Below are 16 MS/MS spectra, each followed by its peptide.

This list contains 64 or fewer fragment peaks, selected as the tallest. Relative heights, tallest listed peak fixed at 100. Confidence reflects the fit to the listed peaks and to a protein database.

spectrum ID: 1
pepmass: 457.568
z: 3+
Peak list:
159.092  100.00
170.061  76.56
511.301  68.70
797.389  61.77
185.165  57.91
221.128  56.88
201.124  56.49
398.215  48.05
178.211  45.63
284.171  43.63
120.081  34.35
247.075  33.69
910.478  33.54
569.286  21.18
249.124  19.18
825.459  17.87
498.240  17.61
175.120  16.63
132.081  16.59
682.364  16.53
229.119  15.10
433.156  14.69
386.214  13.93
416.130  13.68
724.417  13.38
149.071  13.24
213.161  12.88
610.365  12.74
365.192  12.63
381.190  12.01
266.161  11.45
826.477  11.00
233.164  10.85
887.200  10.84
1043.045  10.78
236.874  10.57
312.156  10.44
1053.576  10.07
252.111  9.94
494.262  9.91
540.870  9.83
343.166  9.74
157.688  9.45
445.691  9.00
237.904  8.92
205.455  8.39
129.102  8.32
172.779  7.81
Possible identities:
- WMDITNVINHK: 99%
Modifications: none
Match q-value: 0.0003
Annotation: y1-H2O 129.102, Imm-W 159.092, y2-H2O 266.161, y2 284.171, int. INH 365.192, y3-NH3 381.190, y3 398.215, b3 433.156, y4 511.301, y5 610.365, y6 724.417, y7 825.459, y9 1053.576

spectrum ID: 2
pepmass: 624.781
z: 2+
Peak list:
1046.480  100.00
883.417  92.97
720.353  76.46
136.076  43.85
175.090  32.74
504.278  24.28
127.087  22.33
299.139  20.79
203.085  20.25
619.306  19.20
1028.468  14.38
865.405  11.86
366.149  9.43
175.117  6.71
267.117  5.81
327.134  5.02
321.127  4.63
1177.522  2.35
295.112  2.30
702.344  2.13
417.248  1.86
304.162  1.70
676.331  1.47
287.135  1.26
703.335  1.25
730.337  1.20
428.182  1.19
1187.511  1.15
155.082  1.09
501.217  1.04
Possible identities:
- AMYYTDSLER: 99%
Modifications: none
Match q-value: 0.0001
Annotation: Imm-Y 136.076, a2 175.090, y1 175.117, b2 203.085, int. MY-CO 267.117, y2-NH3 287.135, int. MY 295.112, int. YY-CO 299.139, y2 304.162, int. YY 327.134, b3 366.149, y3 417.248, int. YYT 428.182, y4 504.278, y5 619.306, y6-H2O 702.344, y6 720.353, y7-H2O 865.405, y7 883.417, y8-H2O 1028.468, y8 1046.480, y9 1177.522

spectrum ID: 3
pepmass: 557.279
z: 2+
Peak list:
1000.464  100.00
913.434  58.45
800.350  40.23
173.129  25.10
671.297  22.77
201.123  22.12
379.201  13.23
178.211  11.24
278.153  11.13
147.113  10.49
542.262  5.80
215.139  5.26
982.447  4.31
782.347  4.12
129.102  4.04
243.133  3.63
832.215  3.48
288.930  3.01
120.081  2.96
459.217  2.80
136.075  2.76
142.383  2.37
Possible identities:
- ISLEEYTMK: 99%
Modifications: none
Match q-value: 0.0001
Annotation: y1-H2O 129.102, Imm-Y 136.075, y1 147.113, a2 173.129, b2 201.123, int. LE-CO 215.139, int. LE 243.133, y2 278.153, y3 379.201, y4 542.262, y6 800.350, y7 913.434, y8-H2O 982.447, y8 1000.464

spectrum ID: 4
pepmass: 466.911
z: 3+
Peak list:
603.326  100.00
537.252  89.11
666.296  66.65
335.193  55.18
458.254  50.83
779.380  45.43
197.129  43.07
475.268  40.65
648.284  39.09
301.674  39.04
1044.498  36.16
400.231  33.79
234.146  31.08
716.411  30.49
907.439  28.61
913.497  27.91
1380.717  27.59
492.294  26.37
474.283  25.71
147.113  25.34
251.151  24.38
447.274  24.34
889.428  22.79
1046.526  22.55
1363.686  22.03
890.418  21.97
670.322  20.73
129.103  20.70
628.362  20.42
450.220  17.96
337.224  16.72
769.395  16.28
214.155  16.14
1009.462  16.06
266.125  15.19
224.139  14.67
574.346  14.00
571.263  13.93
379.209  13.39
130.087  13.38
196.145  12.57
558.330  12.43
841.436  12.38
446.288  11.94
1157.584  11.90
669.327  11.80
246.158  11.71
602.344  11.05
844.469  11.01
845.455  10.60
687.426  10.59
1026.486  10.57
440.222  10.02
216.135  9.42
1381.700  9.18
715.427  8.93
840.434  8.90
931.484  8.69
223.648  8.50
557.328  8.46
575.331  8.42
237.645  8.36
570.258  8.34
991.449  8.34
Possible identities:
- QLLHQLESDTSK: 99%
Modifications: none
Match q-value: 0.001
Annotation: y1-H2O 129.103, y1-NH3 130.087, y1 147.113, a2 214.155, y2-H2O 216.135, b2-H2O 224.139, y2 234.146, b4-H2O++ 237.645, int. LH 251.151, int. HQ 266.125, b5-H2O++ 301.674, y3 335.193, b3-H2O 337.224, int. LHQ 379.209, y4 450.220, b4-H2O 474.283, b4-NH3 475.268, b4 492.294, y5 537.252, b5-H2O 602.344, b5-NH3 603.326, y6-H2O 648.284, y6 666.296, b6-H2O 715.427, b6-NH3 716.411, y7 779.380, b7-H2O 844.469, b7-NH3 845.455, y8-H2O 889.428, y8-NH3 890.418, y8 907.439, y9-H2O 1026.486, y9 1044.498, b9-H2O 1046.526, y10 1157.584

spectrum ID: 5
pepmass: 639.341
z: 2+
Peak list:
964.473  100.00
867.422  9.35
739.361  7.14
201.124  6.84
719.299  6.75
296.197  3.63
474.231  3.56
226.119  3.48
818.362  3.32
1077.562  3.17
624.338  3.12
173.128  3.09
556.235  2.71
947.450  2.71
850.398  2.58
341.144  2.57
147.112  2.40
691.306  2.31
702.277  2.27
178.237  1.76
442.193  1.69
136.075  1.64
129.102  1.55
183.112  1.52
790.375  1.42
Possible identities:
- LSIPQDTNYVK: 99%
Modifications: none
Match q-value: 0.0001
Annotation: y1-H2O 129.102, Imm-Y 136.075, y1 147.112, a2 173.128, b2-H2O 183.112, b2 201.124, int. PQ 226.119, b3-H2O 296.197, int. PQD 341.144, int. PQDT 442.193, y8-NH3++ 474.231, int. PQDTN 556.235, y5 624.338, int. PQDTNY 719.299, y6 739.361, y7-NH3 850.398, y7 867.422, y8-NH3 947.450, y8 964.473, y9 1077.562

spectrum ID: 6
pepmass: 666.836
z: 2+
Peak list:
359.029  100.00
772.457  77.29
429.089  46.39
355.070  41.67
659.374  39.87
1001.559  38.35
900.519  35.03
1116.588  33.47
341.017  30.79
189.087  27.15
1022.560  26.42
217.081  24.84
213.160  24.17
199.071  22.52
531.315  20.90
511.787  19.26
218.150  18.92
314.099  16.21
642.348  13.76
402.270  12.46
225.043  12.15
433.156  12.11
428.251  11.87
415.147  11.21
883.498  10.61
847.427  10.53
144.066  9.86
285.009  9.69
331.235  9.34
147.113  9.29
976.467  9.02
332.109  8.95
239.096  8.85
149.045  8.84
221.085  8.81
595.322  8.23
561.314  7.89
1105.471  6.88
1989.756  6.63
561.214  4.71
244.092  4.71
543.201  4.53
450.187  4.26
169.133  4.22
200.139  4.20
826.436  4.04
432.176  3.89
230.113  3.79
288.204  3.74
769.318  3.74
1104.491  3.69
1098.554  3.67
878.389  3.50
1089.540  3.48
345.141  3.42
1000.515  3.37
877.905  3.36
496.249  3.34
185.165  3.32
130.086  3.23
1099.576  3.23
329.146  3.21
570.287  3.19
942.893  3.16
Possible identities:
- DTDTQLQEALAK: 99%
Modifications: none
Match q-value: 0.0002
Annotation: y1-NH3 130.086, y1 147.113, a2 189.087, b2-H2O 199.071, y2-H2O 200.139, b2 217.081, y2 218.150, int. TQ 230.113, b3-H2O 314.099, int. QEA 329.146, y3 331.235, b3 332.109, int. DTQ 345.141, y4 402.270, b4-H2O 415.147, b4 433.156, y5 531.315, b5-H2O 543.201, b5 561.214, y6-NH3 642.348, y6 659.374, y7 772.457, y8 900.519, y9 1001.559, y10 1116.588

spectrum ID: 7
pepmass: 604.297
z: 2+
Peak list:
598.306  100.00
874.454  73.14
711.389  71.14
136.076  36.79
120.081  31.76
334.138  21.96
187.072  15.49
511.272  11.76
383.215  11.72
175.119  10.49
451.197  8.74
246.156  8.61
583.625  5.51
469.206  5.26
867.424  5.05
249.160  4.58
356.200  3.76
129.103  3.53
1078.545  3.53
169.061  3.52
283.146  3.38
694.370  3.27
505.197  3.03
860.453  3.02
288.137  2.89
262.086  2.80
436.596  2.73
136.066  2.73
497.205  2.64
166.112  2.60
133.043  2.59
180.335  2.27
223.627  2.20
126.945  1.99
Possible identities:
- EGFYISQHAR: 99%
Modifications: none
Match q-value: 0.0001
Annotation: Imm-F 120.081, Imm-Y 136.076, b2-H2O 169.061, y1 175.119, b2 187.072, y2 246.156, b3 334.138, y6++ 356.200, y3 383.215, a4 469.206, b4 497.205, y4 511.272, y5 598.306, y6-NH3 694.370, y6 711.389, y7 874.454, y9 1078.545

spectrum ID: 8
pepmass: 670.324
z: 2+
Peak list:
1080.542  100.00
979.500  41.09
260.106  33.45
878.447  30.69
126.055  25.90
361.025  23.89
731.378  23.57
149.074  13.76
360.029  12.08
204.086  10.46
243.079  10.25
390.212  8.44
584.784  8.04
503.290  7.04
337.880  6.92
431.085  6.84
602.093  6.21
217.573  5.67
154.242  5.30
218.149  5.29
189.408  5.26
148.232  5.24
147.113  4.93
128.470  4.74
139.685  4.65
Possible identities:
- MQTTFNNITNR: 99%
Modifications: none
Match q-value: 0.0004
Annotation: b2-NH3 243.079, b2 260.106, y3 390.212, y4 503.290, y6 731.378, y7 878.447, y8 979.500, y9 1080.542

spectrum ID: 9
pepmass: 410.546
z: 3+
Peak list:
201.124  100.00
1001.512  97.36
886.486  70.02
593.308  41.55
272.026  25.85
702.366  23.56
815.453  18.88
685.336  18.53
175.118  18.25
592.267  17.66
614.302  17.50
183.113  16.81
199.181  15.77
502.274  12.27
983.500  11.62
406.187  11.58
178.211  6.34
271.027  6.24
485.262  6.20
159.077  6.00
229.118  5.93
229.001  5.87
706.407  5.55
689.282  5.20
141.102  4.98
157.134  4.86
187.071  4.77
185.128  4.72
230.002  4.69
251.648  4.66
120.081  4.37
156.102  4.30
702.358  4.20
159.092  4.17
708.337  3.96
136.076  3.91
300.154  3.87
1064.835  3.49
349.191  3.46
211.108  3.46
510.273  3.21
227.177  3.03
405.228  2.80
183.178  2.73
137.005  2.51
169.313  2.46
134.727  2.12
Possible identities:
- DLDALAENGRR: 99%
Modifications: none
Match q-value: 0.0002
Annotation: int. AL-CO 157.134, int. DA-CO 159.077, y1 175.118, int. AL 185.128, int. DA 187.071, a2 201.124, b2-H2O 211.108, b2 229.118, y4++ 251.648, int. LDA 300.154, y4-NH3 485.262, y5-NH3 614.302, y6-NH3 685.336, y6 702.366, y7 815.453, y8 886.486, y9-H2O 983.500, y9 1001.512

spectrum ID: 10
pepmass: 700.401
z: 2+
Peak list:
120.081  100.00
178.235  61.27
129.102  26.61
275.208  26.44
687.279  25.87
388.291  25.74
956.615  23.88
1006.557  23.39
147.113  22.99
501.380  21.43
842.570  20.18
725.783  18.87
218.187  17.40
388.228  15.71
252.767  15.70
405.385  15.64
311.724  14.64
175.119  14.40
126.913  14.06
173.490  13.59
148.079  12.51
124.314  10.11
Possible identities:
- (-17.03)-QAFNNEVILLKK: 99%
Modifications: cyclisation to pyroglutamate on the N-terminus
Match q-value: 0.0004
Annotation: Imm-F 120.081, y1-H2O 129.102, y1 147.113, y2 275.208, y3 388.291, y4 501.380, b6 687.279, y7 842.570, y8 956.615

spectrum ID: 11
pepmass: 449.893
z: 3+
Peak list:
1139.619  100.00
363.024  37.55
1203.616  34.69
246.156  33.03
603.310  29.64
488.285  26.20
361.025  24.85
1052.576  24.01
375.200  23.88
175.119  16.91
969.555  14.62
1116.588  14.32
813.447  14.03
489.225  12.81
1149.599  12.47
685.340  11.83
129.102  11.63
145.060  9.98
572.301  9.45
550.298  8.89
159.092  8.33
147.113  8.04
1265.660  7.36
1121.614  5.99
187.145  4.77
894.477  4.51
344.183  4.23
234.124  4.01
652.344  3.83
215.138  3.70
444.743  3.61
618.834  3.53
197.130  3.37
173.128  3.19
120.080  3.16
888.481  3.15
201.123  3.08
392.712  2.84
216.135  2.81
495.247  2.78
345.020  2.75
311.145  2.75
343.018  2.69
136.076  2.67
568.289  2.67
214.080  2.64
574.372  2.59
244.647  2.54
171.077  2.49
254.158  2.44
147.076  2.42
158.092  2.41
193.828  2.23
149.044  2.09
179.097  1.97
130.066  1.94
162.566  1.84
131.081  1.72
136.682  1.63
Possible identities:
- GSSM(+15.99)RPLDLEAR: 99%
Modifications: oxidation on M4
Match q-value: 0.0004
Annotation: b2 145.060, y1-NH3 158.092, y1 175.119, y3-H2O++ 179.097, b3-H2O 214.080, y4++ 244.647, y2 246.156, y3 375.200, y4 488.285, y5 603.310, y7 813.447, y8 969.555, y9 1116.588, y10-CH4SO 1139.619, y10 1203.616

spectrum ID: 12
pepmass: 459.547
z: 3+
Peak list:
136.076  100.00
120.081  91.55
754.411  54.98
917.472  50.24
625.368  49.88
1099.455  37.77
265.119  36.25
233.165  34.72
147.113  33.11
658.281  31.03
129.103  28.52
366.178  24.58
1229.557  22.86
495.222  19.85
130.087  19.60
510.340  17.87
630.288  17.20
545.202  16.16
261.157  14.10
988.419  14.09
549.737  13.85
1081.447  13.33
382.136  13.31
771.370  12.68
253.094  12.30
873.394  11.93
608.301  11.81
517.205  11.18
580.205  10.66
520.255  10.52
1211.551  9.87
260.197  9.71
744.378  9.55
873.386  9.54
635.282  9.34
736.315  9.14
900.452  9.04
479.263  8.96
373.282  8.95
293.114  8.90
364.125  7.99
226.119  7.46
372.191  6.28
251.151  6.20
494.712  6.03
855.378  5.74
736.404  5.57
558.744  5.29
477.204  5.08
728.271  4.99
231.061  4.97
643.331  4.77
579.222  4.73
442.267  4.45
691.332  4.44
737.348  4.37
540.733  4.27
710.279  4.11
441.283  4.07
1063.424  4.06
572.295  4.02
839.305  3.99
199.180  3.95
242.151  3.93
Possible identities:
- FLQDHTDMQNK: 99%
Modifications: none
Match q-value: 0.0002
Annotation: Imm-F 120.081, y1-H2O 129.103, y1-NH3 130.087, y1 147.113, a2 233.165, b2 261.157, b3-NH3 372.191, b8++ 494.712, y4 520.255, b9-H2O++ 549.737, b9++ 558.744, y5 635.282, y7-H2O 855.378, y7 873.386, b8 988.419, b9-NH3 1099.455, y10-H2O 1211.551, y10 1229.557

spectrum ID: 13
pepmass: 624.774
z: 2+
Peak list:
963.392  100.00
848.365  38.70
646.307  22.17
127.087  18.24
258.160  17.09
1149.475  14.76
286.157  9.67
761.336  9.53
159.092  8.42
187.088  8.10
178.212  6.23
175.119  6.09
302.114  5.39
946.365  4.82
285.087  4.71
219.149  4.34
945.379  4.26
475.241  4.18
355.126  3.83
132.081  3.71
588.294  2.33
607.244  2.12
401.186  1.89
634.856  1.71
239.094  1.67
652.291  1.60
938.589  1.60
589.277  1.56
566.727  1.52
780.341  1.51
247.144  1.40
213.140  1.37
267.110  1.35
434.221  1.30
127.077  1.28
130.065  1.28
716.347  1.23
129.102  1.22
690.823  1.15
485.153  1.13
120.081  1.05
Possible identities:
- VWDSDGNGGWR: 99%
Modifications: none
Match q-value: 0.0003
Annotation: Imm-W 159.092, y1 175.119, a2 258.160, b2 286.157, int. WD 302.114, b3 401.186, y4 475.241, y10-NH3++ 566.727, y5 589.277, y6 646.307, y7 761.336, y8 848.365, y9-H2O 945.379, y9-NH3 946.365, y9 963.392, y10 1149.475

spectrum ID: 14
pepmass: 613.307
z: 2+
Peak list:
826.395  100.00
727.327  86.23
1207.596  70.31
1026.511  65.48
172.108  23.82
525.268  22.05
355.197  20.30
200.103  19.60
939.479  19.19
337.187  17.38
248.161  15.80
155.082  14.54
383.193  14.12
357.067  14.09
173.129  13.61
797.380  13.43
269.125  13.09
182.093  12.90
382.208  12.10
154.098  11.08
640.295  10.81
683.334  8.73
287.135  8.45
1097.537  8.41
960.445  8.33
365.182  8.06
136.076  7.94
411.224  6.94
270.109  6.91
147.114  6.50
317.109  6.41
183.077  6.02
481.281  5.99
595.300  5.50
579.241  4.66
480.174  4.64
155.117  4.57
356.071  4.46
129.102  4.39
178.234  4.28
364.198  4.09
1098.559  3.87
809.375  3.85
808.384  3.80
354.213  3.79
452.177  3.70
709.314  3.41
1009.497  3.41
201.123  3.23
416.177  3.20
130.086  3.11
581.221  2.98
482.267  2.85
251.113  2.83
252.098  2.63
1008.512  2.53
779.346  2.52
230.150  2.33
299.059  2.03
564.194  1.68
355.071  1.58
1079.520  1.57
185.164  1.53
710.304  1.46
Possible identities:
- QASIVSDNYTK: 99%
Modifications: none
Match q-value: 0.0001
Annotation: y1-H2O 129.102, y1-NH3 130.086, Imm-Y 136.076, y1 147.114, a2 172.108, int. SI-CO 173.129, b2-H2O 182.093, b2-NH3 183.077, b2 200.103, int. SI 201.123, y2-H2O 230.150, y2 248.161, b3-H2O 269.125, b3-NH3 270.109, b3 287.135, int. SDN 317.109, b4-H2O 382.208, b4-NH3 383.193, y3 411.224, int. VSDN 416.177, int. SDNY 480.174, b5-H2O 481.281, y4 525.268, y5 640.295, b7-H2O 683.334, y6-H2O 709.314, y6-NH3 710.304, y6 727.327, b8-H2O 797.380, y7-H2O 808.384, y7-NH3 809.375, y7 826.395, y8 939.479, b9-H2O 960.445, y9 1026.511

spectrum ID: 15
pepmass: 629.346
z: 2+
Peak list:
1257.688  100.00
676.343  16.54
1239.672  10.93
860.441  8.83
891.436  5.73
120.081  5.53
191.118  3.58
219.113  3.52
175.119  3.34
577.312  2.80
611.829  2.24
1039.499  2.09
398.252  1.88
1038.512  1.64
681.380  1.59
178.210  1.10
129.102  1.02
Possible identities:
- QLRPWPFSAR: 90%
Modifications: none
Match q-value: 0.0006
Annotation: Imm-F 120.081, y1 175.119, b3 398.252, y5 577.312, b5 681.380, y7 860.441, precursor 1257.688

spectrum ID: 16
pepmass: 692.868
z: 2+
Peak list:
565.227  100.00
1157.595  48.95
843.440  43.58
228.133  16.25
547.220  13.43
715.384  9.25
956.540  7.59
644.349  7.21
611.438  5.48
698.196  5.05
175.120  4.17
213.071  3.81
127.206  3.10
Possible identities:
- VQSNIQAGNQAVR: 99%
Modifications: none
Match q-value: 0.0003
Annotation: y1 175.120, b2 228.133, y6 644.349, y7 715.384, y8 843.440, y9 956.540, y11 1157.595

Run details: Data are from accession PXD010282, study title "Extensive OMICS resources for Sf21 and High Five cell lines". Species listed for the study: Spodoptera frugiperda and Trichoplusia ni. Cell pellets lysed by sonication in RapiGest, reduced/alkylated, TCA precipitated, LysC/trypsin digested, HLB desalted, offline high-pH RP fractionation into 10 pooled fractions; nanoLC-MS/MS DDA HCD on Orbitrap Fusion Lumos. Peptides were produced with trypsin as the protease. Processing: isotope clusters collapsed and converted to charge 1; other peaks left as measured.